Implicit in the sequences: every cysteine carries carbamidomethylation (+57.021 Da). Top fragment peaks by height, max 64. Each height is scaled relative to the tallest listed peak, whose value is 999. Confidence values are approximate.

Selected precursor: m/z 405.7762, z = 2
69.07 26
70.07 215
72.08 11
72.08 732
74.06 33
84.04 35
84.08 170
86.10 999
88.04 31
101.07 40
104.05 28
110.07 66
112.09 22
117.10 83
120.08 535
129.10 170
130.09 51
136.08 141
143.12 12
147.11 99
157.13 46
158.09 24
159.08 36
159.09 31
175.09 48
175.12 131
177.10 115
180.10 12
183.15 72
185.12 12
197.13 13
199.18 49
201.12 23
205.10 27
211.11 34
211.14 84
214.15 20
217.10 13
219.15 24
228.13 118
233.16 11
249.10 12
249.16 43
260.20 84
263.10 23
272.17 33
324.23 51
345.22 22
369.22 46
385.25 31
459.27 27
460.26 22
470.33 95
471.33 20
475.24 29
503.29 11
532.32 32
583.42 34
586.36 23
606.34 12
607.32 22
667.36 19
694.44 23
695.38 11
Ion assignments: nothing assigned
Best match: not identified
Precursor neutral mass: 809.538 Da

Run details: Species of origin: Homo sapiens. Experimental condition: strain: VM-CUB-1; material: cultured cells; genotype: HDAC5 overexpression (lentiviral); health: urothelial carcinoma; medium: DMEM GlutaMAX with 10% fetal calf serum. The enzyme used for digestion was trypsin. Precursors were fragmented using HCD; instrument: Q Exactive.